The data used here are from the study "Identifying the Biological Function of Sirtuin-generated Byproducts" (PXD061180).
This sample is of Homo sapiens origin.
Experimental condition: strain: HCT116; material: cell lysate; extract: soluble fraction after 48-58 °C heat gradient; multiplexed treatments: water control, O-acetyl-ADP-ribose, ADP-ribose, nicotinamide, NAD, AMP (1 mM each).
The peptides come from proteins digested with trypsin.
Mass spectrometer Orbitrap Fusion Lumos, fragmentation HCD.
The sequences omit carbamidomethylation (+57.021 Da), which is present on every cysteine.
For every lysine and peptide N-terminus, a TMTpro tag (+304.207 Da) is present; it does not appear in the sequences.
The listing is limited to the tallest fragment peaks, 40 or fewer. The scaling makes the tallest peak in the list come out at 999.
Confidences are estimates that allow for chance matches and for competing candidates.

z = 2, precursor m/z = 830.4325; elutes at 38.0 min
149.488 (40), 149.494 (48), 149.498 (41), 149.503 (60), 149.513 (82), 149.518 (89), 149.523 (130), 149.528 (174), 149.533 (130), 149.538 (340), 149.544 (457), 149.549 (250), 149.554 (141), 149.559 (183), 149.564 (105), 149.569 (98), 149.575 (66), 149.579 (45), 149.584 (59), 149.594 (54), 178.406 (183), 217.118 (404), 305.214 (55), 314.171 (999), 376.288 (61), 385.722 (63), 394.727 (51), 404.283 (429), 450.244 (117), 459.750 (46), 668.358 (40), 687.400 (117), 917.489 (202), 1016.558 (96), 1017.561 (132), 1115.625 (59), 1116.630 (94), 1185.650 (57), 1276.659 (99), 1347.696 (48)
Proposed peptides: {"VPADTEVVCAPPT": "99%"}
Modified residues: only the fixed ones
Molecular formula: C66[13C]7H119N15[15N]2O24S
Calculated mass: 1658.8510 Da
Precursor mass error: -0.3 ppm
Explained intensity: 41%
Bonds covered: 7 of 12
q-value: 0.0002
Protein: Triosephosphate isomerase (TPI1, P60174)
Observed mass: 1658.850 Da
Specificity: one end was not made by the enzyme
Order not shown by the fragments: P2-D4, T5-E6, C9-A10, P12-T13
Peak assignments:
149.488 40 n/a
149.494 48 n/a
149.498 41 n/a
149.503 60 n/a
149.513 82 n/a
149.518 89 n/a
149.523 130 n/a
149.528 174 n/a
149.533 130 n/a
149.538 340 n/a
149.544 457 n/a
149.549 250 n/a
149.554 141 n/a
149.559 183 n/a
149.564 105 n/a
149.569 98 n/a
149.575 66 n/a
149.579 45 n/a
149.584 59 n/a
149.594 54 n/a
178.406 183 n/a
217.118 404 y2
305.214 55 tag ion
314.171 999 y3
376.288 61 a1
385.722 63 n/a
394.727 51 n/a
404.283 429 b1
450.244 117 n/a
459.750 46 n/a
668.358 40 n/a
687.400 117 b4
917.489 202 b6
1016.558 96 b7
1017.561 132 n/a
1115.625 59 b8
1116.630 94 n/a
1185.650 57 n/a
1276.659 99 n/a
1347.696 48 n/a